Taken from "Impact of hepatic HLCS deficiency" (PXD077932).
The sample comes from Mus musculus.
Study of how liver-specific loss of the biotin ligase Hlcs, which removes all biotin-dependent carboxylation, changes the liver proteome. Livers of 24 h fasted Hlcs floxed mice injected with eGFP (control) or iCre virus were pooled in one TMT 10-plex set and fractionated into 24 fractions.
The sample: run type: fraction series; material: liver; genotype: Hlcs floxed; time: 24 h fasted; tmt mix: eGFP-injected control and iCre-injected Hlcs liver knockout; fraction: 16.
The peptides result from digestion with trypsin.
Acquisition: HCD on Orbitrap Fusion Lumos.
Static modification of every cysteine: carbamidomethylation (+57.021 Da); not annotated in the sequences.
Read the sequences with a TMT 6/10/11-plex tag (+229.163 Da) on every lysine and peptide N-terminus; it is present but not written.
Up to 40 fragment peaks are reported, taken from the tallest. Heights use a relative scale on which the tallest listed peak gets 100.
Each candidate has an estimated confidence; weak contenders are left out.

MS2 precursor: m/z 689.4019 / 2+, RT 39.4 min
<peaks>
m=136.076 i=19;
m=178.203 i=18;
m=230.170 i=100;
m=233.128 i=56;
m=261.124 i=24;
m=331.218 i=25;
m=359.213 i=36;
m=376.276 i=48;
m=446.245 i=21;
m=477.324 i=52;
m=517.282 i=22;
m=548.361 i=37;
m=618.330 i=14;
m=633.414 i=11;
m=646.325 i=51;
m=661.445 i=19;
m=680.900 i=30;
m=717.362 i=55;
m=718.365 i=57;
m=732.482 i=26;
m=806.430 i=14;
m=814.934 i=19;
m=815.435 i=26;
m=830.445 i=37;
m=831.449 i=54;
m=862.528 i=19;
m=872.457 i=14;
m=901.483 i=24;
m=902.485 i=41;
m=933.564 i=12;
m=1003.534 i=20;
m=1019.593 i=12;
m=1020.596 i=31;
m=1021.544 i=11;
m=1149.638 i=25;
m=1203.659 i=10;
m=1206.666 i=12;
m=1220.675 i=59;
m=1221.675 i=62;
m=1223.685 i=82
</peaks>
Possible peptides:
- ESAEALATK: 0.99
Modifications: only the fixed ones
Chemical formula: C54[13C]8H106N12[15N]2O20
Calculated monoisotopic mass: 1376.7917 Da
Intensity explained: 44%
Bonds covered: 8 of 8
Protein: Shootin-1 (Shtn1, Q8K2Q9)
Position in protein: 81-89
Taxon: Mus musculus
Stretches of unproven order: none
Annotation:
<peaks>
m=136.076 i=19 <none>;
m=178.203 i=18 <none>;
m=230.170 i=100 <intact tag>;
m=233.128 i=56 <none>;
m=261.124 i=24 <none>;
m=331.218 i=25 <a_1>;
m=359.213 i=36 <b_1>;
m=376.276 i=48 <y_1>;
m=446.245 i=21 <b_2>;
m=477.324 i=52 <y_2>;
m=517.282 i=22 <b_3>;
m=548.361 i=37 <y_3>;
m=618.330 i=14 <a_4>;
m=633.414 i=11 <none>;
m=646.325 i=51 <b_4>;
m=661.445 i=19 <y_4>;
m=680.900 i=30 <none>;
m=717.362 i=55 <b_5>;
m=718.365 i=57 <none>;
m=732.482 i=26 <y_5>;
m=806.430 i=14 <none>;
m=814.934 i=19 <none>;
m=815.435 i=26 <none>;
m=830.445 i=37 <b_6>;
m=831.449 i=54 <none>;
m=862.528 i=19 <none>;
m=872.457 i=14 <none>;
m=901.483 i=24 <b_7>;
m=902.485 i=41 <none>;
m=933.564 i=12 <none>;
m=1003.534 i=20 <none>;
m=1019.593 i=12 <y_8>;
m=1020.596 i=31 <none>;
m=1021.544 i=11 <none>;
m=1149.638 i=25 <none>;
m=1203.659 i=10 <none>;
m=1206.666 i=12 <none>;
m=1220.675 i=59 <none>;
m=1221.675 i=62 <none>;
m=1223.685 i=82 <none>
</peaks>